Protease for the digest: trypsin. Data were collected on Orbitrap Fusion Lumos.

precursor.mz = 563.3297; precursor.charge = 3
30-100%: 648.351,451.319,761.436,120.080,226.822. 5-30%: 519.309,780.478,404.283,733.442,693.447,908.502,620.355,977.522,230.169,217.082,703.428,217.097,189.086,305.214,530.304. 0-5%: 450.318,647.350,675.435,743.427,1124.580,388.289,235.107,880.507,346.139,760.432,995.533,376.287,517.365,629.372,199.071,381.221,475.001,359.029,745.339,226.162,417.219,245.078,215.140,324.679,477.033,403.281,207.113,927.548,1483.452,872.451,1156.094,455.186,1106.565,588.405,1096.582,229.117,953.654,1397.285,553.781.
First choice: [+304.2071]-VDELFSELK[+304.2071]
Conf.: 0.99
Modifications: a TMTpro tag on the N-terminus and a TMTpro tag on K9
Monoisotopic mass: 1686.9689 Da
Matched intensity: 81%
Neutral mass: 1686.967 Da
Peaks accounted for:
F immonium: 120.080
internal SE-CO: 189.086
internal SE-H2O: 199.071
internal FS-CO: 207.113
internal SE: 217.082
internal FS-H2O: 217.097
y1^2+: 226.162
internal FS: 235.107
internal DE: 245.078
intact tag: 305.214
a1: 376.287
b1: 404.283
y1: 451.319
b2: 519.309
a3: 620.355
b3: 648.351
y3-H2O: 675.435
y3: 693.447
a4: 733.442
b4-H2O: 743.427
b4: 761.436
y4: 780.478
a5: 880.507
b5: 908.502
y5: 927.548
b6-H2O: 977.522
b6: 995.533
a7: 1096.582
b7-H2O: 1106.565
b7: 1124.580